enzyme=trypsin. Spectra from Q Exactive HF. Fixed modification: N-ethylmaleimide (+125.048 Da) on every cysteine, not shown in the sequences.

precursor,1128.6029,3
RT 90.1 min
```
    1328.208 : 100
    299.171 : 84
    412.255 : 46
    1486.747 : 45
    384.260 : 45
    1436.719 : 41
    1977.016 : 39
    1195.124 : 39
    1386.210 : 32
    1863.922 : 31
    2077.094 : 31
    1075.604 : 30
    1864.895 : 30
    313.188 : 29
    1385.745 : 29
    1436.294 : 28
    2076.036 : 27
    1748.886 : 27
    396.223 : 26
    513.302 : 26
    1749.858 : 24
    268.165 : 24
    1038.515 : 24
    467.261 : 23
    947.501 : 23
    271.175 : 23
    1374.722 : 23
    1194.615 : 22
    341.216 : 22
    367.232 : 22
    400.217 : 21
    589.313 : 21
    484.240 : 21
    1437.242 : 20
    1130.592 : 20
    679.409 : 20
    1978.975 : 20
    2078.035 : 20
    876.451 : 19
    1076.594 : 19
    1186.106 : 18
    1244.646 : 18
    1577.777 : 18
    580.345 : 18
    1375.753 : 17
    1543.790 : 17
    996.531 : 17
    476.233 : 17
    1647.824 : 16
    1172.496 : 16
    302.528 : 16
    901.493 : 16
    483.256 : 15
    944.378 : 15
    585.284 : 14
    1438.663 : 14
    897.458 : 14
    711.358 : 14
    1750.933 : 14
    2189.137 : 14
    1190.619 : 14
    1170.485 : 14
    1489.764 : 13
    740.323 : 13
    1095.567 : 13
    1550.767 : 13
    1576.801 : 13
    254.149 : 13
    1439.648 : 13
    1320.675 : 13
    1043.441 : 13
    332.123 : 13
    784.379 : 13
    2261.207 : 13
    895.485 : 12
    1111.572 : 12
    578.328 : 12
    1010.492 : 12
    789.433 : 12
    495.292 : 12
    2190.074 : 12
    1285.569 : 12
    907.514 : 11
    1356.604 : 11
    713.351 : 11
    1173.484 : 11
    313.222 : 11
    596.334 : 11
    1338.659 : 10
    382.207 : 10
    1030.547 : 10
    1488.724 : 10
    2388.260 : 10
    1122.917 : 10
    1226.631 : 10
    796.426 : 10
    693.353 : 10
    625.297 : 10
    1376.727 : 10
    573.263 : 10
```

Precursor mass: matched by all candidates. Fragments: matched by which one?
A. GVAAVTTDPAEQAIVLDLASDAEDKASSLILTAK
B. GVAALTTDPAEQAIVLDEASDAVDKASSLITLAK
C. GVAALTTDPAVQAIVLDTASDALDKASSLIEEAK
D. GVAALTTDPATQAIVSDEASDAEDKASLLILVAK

Which one? C, GVAALTTDPAVQAIVLDTASDALDKASSLIEEAK. Matched fragment ions of the b and y series: 2 for A, 7 for B, 27 for C and 7 for D.

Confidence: 0.99
Annotated peaks:
  268.17 internal PAV
  271.18 a4
  299.17 b4
  313.19 internal QAI
  384.26 a5
  396.22 internal PAVQ
  412.26 b5
  467.26 internal PAVQA
  476.23 y4
  495.29 b6-H2O
  513.30 b6
  580.35 internal PAVQAI
  589.31 y5
  596.33 b7-H2O
  711.36 b8-H2O
  789.43 y7
  876.45 y8
  897.46 b10
  947.50 y9
  996.53 b11
  1075.60 y10
  1122.92 precursor-NH3³⁺
  1130.59 y22²⁺
  1186.11 y23-NH3²⁺
  1190.62 y11
  1194.62 y23²⁺
  1195.12 y23²⁺ 13C
  1328.21 y26²⁺
  1374.72 y13
  1376.73 y27-H2O²⁺
  1385.75 y27²⁺
  1486.75 y29²⁺
  1489.76 y14
  1576.80 y15
  1647.82 y16
  1748.89 y17
  1863.92 y18
  1977.02 y19
  2076.04 y20
  2189.14 y21
  2388.26 y23